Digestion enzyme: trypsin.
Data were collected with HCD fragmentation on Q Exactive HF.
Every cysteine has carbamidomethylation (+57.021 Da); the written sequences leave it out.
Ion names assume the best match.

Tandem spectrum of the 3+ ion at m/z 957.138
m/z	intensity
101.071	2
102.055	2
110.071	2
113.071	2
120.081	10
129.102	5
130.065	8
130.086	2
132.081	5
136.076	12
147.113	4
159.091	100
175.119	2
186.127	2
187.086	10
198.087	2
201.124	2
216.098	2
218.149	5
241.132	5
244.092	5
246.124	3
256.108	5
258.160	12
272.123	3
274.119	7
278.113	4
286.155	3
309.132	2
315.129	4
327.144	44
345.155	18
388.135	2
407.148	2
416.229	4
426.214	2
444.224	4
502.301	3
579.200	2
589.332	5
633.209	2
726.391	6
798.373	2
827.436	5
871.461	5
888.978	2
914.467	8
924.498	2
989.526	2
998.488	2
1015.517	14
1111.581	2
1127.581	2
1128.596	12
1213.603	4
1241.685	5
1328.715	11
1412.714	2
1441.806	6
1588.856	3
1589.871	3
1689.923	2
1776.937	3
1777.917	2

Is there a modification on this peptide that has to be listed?
No modifications to list.

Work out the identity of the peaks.
imm W 159.091; b3-H2O 327.144; b3 345.155; y10 1015.517; int. WV-CO 258.160; y11 1128.596; imm Y 136.076; y13 1328.715; imm F 120.081; y9 914.467; int. SW 274.119; y7 726.391; y14 1441.806; y6 589.332; int. SW-H2O 256.108; y2 218.149; int. NE 244.092; y1-H2O 129.102; y12 1241.685; y8 827.436; y23^2 1213.603; int. NEA 315.129; a4 416.229; int. YN 278.113; y1 147.113; b4 444.224; int. WV 286.155; int. SW-CO 246.124; y5 502.301; y15 M+1 1589.871; y17 1776.937; int. VGD 272.123; y15 1588.856; y17^2 888.978; y18^2 924.498; imm H 110.071; y16 1689.923; y1-NH3 130.086; y11-NH3 1111.581; b4-H2O 426.214; int. NE-CO 216.098; y10-NH3 998.488; y2-NH3 201.124; imm E 102.055; y21^2 1127.581

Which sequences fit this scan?
ASWVGDYNEASTFLSLLTSTHSGNIAK
Probability: 99%
Alternatives: none

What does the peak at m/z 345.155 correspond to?
The ion b3 accounts for m/z 345.155: the first 3 residues (ASW), charge 1+.

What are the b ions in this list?
b3 and b4.